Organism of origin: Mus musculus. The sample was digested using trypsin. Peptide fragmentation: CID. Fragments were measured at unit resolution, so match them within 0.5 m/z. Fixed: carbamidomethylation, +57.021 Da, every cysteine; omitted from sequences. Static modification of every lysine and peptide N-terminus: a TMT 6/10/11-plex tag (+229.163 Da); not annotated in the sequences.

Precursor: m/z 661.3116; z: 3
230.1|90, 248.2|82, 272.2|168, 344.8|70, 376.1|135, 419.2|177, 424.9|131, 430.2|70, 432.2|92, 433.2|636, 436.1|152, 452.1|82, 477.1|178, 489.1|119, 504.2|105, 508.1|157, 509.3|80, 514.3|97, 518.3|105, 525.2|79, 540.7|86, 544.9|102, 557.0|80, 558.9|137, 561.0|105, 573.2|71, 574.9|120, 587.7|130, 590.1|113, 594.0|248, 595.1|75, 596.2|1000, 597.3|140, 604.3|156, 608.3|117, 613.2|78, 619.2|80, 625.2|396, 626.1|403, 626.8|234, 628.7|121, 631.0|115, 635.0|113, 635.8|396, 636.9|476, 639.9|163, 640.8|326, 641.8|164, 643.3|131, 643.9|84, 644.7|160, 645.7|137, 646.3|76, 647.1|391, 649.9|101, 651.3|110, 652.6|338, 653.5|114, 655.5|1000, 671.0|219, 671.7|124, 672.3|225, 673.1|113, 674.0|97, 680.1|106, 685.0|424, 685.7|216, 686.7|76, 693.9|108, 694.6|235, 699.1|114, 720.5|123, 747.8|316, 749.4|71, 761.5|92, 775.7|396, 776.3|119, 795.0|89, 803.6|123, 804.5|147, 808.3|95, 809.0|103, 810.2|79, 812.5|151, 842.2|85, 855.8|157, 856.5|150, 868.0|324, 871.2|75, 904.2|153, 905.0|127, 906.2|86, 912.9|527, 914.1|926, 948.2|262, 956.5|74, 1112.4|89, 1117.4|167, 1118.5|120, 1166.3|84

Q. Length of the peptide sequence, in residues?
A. 14 residues in total.

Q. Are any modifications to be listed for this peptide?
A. The answer is no.

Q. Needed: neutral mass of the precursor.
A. Neutral mass: 1980.913 Da; formula: (m/z − 1.00728) × 3.

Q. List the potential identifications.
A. {"EEANMGSWCYPRPR": 0.99}

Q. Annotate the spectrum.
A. 272.2 y2; 344.8 y5^2+; 424.9 y6^2+; 525.2 y4; 590.1 y9^2+; 646.3 y10-H2O^2+; 747.8 y12^2+; 804.5 b5; 812.5 y13^2+